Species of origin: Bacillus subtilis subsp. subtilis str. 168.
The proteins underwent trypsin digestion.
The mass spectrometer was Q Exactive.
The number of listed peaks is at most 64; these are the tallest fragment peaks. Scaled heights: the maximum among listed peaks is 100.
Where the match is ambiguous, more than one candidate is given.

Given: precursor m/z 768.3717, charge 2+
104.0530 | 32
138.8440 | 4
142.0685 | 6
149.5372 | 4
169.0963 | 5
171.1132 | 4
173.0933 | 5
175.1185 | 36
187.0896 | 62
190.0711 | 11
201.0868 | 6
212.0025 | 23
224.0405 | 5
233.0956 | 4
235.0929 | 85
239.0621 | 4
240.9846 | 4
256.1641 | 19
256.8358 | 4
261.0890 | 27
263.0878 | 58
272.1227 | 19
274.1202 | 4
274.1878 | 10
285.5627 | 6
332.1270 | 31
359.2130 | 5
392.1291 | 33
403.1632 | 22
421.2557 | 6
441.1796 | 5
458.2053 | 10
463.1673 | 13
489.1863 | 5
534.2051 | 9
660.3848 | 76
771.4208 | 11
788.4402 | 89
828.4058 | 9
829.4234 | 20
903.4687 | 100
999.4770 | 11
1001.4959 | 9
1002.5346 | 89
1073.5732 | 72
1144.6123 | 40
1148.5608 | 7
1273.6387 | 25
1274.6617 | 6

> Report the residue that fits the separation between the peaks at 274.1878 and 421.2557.
Observed difference: 147.0679. Matching residue: phenylalanine (F). Residue mass: 147.0684.

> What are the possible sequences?
MMEAAVDQPAAFVR [confident]

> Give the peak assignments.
{"903.4687": "y8", "1002.5346": "y9", "788.4402": "y7", "235.0929": "a2", "660.3848": "y6", "1073.5732": "y10", "263.0878": "b2", "1144.6123": "y11", "175.1185": "y1", "392.1291": "b3", "104.0530": "imm M", "332.1270": "internal MEA", "261.0890": "internal ME", "403.1632": "internal MEAA", "272.1227": "internal EAA", "463.1673": "b4", "771.4208": "y7-17", "274.1878": "y2", "534.2051": "b5", "421.2557": "y3", "201.0868": "internal EA", "173.0933": "internal EA-28", "169.0963": "internal PA", "171.1132": "internal AV", "233.0956": "internal ME-28"}

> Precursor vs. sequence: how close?
The calculated m/z equals 768.3709; accordingly, the error equals +1.1 ppm.